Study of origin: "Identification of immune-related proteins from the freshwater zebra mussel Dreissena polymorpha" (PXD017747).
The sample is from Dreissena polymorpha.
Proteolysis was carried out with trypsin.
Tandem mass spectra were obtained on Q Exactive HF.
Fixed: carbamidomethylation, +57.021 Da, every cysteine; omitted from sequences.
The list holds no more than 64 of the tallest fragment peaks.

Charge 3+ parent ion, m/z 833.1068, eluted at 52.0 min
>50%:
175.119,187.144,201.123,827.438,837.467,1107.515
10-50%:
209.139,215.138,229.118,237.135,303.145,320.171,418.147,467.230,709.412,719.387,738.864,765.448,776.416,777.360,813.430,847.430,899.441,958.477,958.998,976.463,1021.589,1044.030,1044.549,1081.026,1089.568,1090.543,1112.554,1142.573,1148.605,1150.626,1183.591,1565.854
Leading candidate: YREAQERPVAFEALGAGLQHVR (prob. 0.90)
Chemical formula: C110H173N35O32 | Theoretical neutral mass: 2496.2986 Da | Share of listed intensity explained: 53% | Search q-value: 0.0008
Ion assignments: 175.12 y1, 209.14 internal HV-CO, 237.14 internal HV, 303.15 b2-NH3, 320.17 b2, 467.23 b7^2, 709.41 y6, 738.86 b12^2, 777.36 b6, 827.44 prec-NH3^3, 837.47 y8, 1021.59 y10, 1044.03 b19^2, 1089.57 y20^2, 1112.55 b20^2, 1150.63 y11, 1183.59 b10-NH3